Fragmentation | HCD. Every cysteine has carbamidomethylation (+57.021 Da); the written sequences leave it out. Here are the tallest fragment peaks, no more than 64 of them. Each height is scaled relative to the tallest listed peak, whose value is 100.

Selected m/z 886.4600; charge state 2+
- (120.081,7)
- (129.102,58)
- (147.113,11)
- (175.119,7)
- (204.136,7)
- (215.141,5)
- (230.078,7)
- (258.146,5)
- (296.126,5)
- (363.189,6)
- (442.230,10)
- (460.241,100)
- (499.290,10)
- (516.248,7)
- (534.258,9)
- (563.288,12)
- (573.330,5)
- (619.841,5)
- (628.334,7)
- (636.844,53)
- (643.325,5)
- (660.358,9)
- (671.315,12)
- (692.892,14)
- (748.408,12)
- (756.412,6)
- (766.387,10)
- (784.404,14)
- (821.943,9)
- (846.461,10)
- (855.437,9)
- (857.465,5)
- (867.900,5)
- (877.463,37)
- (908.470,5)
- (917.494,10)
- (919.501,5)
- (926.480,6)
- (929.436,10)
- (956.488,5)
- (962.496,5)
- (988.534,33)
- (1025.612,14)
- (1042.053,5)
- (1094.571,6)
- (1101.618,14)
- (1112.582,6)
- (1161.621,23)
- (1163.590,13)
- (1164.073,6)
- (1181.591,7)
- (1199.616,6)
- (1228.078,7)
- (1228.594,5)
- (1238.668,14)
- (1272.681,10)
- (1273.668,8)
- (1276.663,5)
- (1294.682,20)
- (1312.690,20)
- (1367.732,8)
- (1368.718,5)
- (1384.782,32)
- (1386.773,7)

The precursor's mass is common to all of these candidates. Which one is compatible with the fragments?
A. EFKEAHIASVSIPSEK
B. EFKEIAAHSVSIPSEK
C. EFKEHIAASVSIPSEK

Candidate C.

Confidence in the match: 0.90
Interpreted peaks:
147.113,y1
363.189,y3
460.241,y4
573.330,y5
660.358,y6
846.461,y8
917.494,y9
988.534,y10
1101.618,y11
1238.668,y12
619.841,y12 2+
1367.732,y13
748.408,y14 2+
821.943,y15 2+
534.258,b4
671.315,b5
784.404,b6
855.437,b7
926.480,b8
1112.582,b10
1199.616,b11
1312.690,b12
129.102,y1-H2O
258.146,y2-H2O
442.230,y4-H2O
643.325,y6-NH3
516.248,b4-H2O
766.387,b6-H2O
908.470,b8-H2O
1094.571,b10-H2O
1181.591,b11-H2O
1294.682,b12-H2O
877.463,precursor-H2O 2+
120.081,immonium F